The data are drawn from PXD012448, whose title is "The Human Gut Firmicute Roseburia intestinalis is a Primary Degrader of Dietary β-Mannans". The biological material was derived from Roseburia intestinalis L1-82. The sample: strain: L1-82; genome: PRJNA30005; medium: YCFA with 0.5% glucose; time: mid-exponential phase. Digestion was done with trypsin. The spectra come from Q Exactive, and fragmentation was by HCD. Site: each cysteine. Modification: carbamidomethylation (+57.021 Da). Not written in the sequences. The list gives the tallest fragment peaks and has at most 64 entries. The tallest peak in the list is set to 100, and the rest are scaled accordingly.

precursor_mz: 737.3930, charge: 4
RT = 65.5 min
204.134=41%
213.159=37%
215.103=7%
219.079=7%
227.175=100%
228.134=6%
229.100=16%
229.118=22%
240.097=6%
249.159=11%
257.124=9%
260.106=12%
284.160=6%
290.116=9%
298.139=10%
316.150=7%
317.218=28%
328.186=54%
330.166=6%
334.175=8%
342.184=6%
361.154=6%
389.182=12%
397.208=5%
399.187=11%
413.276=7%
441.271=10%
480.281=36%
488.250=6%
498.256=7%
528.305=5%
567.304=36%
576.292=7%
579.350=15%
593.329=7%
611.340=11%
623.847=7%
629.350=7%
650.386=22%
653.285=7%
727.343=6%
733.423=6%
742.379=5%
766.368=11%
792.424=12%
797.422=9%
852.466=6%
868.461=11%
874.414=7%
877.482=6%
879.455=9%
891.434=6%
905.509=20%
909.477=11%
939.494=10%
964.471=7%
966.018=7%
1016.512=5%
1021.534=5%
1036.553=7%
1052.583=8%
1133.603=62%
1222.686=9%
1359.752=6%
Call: IVDLSTMQQIDTIEHGILAAM(+15.99)AVYIGK, probability 0.99
Modifications: oxidation on M21
Elemental formula: C130H216N32O41S2
Theoretical neutral mass: 2945.5242 Da
Precursor error: +6.3 ppm
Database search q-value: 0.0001
Ions assigned:
- 204.134: y2
- 213.159: b2
- 215.103: internal VD
- 219.079: internal AM(+15.99)
- 229.118: internal DL
- 257.124: internal QQ
- 260.106: internal MQ
- 290.116: internal AAM(+15.99)
- 298.139: internal DLS-H2O
- 316.150: internal DLS
- 317.218: y3
- 328.186: b3
- 330.166: internal IDT
- 334.175: internal AVY
- 361.154: internal TMQ
- 389.182: internal AM(+15.99)AV
- 413.276: a4
- 441.271: b4
- 480.281: y4
- 528.305: b5
- 579.350: y5
- 611.340: b6-H2O
- 629.350: b6
- 650.386: y6
- 733.423: y7-CH4SO
- 742.379: b7-H2O
- 797.422: y7
- 868.461: y8
- 877.482: y17-CH4SO++
- 891.434: b16++
- 909.477: y17++
- 939.494: y9
- 966.018: y18++
- 1016.512: b9
- 1021.534: y19-NH3++
- 1052.583: y10
- 1222.686: y12
- 1359.752: y13
Probable co-eluting peptide: ILIPMINEAAFIK/2 at m/z 736.93, with b2 227.175, y7 792.424, y8 905.509, y9 1036.553, y10 1133.603